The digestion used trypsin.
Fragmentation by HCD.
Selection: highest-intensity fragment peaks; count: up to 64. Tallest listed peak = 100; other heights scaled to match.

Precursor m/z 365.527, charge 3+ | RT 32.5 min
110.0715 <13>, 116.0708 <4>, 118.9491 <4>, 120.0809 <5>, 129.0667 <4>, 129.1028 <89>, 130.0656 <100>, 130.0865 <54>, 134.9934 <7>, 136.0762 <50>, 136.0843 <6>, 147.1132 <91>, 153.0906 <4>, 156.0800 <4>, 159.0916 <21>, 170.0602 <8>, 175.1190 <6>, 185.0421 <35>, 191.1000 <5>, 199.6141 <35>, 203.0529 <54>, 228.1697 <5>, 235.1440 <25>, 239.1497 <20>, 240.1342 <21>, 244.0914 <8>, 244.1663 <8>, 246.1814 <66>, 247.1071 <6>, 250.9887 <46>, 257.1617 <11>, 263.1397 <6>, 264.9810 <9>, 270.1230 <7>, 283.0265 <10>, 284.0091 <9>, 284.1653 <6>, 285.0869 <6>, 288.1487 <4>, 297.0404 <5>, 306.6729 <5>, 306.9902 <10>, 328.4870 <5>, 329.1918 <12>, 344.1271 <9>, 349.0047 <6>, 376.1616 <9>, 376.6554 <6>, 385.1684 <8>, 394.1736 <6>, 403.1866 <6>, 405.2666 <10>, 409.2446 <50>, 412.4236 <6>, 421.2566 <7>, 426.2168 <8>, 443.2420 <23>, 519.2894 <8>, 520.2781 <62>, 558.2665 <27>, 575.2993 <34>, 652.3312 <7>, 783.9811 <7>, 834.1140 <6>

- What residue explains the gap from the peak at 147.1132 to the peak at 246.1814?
  A difference of 99.0682 is observed; it matches valine (V), residue mass 99.0684.

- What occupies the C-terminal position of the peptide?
  K, lysine.

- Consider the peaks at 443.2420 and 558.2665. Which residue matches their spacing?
  The gap is 115.0245, which matches aspartate (D), residue mass 115.0269.

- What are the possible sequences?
  KQWDQYVK (high, 99%)

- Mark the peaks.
  y1: 147.11
y1-H2O: 129.10
y2: 246.18
y4-NH3: 520.28
y1-NH3: 130.09
Y immonium: 136.08
y3: 409.24
b4: 558.27
int. YV-CO: 235.14
b3: 443.24
W immonium: 159.09
b2-NH3: 240.13
b2-H2O: 239.15
b2: 257.16
int. DQ: 244.09
b3-NH3: 426.22
y4-H2O: 519.29
y5: 652.33
int. YV: 263.14
y2-H2O: 228.17
b2-H2O 2+: 120.08

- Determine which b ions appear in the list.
  b2, b3 and b4.

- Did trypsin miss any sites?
  1 skipped, after K1.

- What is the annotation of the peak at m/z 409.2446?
  mz=409.2446; ion=y3; description=the last 3 residues (YVK), charge 1+